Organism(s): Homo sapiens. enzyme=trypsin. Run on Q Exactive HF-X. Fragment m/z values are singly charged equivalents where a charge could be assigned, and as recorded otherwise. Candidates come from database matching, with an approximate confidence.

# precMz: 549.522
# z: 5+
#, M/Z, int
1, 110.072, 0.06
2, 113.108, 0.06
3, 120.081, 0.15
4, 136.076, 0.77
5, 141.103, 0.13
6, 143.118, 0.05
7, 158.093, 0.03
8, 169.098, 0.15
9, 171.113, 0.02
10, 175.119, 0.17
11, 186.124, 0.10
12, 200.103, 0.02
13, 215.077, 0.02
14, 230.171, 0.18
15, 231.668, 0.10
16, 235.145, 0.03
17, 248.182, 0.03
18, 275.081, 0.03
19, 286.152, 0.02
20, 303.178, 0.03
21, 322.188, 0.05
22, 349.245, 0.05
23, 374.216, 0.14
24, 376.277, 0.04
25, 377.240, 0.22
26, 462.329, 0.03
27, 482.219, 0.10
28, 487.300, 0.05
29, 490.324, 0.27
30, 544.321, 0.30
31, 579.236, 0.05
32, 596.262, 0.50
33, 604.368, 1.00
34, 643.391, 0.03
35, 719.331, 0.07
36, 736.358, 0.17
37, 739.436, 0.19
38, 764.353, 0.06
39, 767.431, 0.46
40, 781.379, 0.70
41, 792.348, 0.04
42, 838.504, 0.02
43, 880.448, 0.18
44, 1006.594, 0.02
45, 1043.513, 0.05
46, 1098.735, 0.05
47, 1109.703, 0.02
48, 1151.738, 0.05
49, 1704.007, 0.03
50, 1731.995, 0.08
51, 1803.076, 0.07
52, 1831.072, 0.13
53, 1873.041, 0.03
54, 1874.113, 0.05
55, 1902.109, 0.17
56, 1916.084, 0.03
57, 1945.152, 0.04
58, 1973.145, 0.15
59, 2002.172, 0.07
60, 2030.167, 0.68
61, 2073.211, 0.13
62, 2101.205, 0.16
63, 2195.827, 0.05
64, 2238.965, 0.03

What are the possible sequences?
(tmt)-VAMGAFDK(tmt)TRPVVAAGAVGLAQR [99%]

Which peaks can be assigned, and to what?
| m/z | ion |
|---|---|
| 120.081 | Imm-F |
| 158.093 | y1-NH3 |
| 175.119 | y1 |
| 200.103 | internal AAG |
| 230.171 | whole tag |
| 286.152 | y2-NH3 |
| 303.178 | y2 |
| 374.216 | y3 |
| 487.300 | y4 |
| 544.321 | y5 |
| 643.391 | y6 |
| 1704.007 | a12 |
| 1731.995 | b12 |
| 1803.076 | a13 |
| 1831.072 | b13 |
| 1874.113 | a14 |
| 1902.109 | b14 |
| 1945.152 | a15 |
| 1973.145 | b15 |
| 2002.172 | a16 |
| 2030.167 | b16 |
| 2073.211 | a17 |
| 2101.205 | b17 |